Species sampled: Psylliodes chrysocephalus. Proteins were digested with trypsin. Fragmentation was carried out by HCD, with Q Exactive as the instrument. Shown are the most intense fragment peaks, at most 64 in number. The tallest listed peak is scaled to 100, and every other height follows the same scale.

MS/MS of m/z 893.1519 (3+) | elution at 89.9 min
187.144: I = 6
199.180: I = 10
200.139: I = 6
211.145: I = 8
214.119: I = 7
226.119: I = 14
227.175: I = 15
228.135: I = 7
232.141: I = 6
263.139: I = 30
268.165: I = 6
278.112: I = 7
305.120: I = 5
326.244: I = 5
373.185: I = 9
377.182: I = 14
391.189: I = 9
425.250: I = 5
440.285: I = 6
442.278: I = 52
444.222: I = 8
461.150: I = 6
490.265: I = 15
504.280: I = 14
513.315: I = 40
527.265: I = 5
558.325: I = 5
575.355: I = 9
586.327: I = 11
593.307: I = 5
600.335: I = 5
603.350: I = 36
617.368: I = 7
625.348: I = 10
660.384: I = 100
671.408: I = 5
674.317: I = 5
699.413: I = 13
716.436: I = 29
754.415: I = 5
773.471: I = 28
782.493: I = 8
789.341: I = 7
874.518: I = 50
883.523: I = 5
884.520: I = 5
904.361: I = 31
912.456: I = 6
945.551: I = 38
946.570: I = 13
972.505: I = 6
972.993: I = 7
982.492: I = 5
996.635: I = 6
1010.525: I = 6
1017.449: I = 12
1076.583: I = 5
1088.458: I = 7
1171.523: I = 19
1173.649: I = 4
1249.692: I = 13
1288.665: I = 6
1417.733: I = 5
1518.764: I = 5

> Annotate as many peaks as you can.
232.141	y2 +GR
442.278	y4 +PI
513.315	y5 +A
660.384	y6 +F
773.471	y7 +I
874.518	y8 +T
945.551	y9 +A
1417.733	y13
227.175	b2 +LI
326.244	b3 +V
440.285	b4 +N
603.350	b5 +Y
716.436	b6 +I
425.250	y4-17
972.505	y18-18^2
972.993	y18-17^2
586.327	b5-17
699.413	b6-17
199.180	a2
575.355	a5
211.145	int IP
214.119	int VN
226.119	int PQ
268.165	int PIG
278.112	int NY
373.185	int PQF
377.182	int VNY
444.222	int PQFA
461.150	int TEDD
490.265	int IVNY
674.317	int PQFATE

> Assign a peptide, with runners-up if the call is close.
LIVNYIPQFATEDDLATIFAPIGR
How sure: 0.90

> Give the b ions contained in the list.
b2, b3, b4, b5 and b6.

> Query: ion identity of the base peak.
m/z 660.384 represents y6, namely the last 6 residues (FAPIGR), charge 1+.